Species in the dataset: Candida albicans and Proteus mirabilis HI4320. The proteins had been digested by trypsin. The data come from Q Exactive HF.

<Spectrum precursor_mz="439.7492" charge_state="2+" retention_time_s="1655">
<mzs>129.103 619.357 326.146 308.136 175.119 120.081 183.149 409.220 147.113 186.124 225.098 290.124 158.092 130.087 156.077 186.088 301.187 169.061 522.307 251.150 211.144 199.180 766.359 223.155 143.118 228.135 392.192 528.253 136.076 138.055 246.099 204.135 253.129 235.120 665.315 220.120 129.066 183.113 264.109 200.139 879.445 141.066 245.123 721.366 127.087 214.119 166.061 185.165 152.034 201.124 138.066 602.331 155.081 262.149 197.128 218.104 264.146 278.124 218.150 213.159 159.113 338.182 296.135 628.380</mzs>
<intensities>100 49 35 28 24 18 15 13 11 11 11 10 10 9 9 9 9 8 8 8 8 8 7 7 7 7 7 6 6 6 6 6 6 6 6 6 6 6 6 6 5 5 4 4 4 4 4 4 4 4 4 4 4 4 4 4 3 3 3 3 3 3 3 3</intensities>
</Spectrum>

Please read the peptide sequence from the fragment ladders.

For precursor m/z 439.7492 and charge 2+: neutral mass 877.484 Da.

y series from the C-terminal end, starting value H2O + H+ (19.018):
y1 175.119: +156.101 = R
y2 262.149: +87.030 = S
y3 409.220: +147.071 = F
y4 522.307: +113.087 = L/I
y5 619.357: +97.050 = P
End of the y ladder to MH+: 259.13 = a mass that would fit K + M

Putting the steps together: [259.13]PLFSR. This is not a full sequence. Each L may be isoleucine.

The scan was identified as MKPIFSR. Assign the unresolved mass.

The gap of 259.13 is MK, calculated 259.135.
The whole peptide comes to 877.484 Da, against 877.484 measured.

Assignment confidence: 0.99
Assignments:
ion	m/z
imm F	120.081
y1-NH3	158.092
y1	175.119
y2-NH3	245.123
y2	262.149
y3-NH3	392.192
y3	409.220
y4	522.307
y5-NH3	602.331
y5	619.357